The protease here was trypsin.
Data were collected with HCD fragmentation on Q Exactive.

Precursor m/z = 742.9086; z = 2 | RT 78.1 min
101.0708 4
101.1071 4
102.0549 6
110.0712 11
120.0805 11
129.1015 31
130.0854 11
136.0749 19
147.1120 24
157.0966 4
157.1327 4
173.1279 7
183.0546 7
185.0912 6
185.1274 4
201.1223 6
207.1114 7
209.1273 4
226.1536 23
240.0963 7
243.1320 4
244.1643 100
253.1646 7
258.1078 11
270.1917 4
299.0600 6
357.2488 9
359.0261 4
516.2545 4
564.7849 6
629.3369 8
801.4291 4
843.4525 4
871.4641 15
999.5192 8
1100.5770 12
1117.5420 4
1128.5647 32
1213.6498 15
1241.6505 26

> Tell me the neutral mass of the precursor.
Result 1483.803 Da; calc: (m/z − 1.00728) × 2.

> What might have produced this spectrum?
IRDMIIEQELPK
Estimated probability: 99%

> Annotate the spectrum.
147.1120 y1
244.1643 y2
357.2488 y3
270.1917 b2
516.2545 b4
629.3369 b5
871.4641 b7
999.5192 b8
1128.5647 b9
564.7849 b9++
1241.6505 b10
129.1015 y1-H2O
130.0854 y1-NH3
226.1536 y2-H2O
253.1646 b2-NH3
1100.5770 a9
1213.6498 a10
240.0963 internal EQ-H2O
243.1320 internal IE
258.1078 internal EQ
101.0708 Q immonium
101.1071 K immonium
102.0549 E immonium

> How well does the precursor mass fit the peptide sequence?
We calculate m/z 742.9107, so the error is -2.8 ppm.

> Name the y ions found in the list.
y1, y2 and y3.

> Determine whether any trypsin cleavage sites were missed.
Yes, 1; the enzyme did not cut after R2.

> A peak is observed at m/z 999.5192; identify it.
Ion b8 is the peak at m/z 999.5192: the first 8 residues (IRDMIIEQ), charge 1+.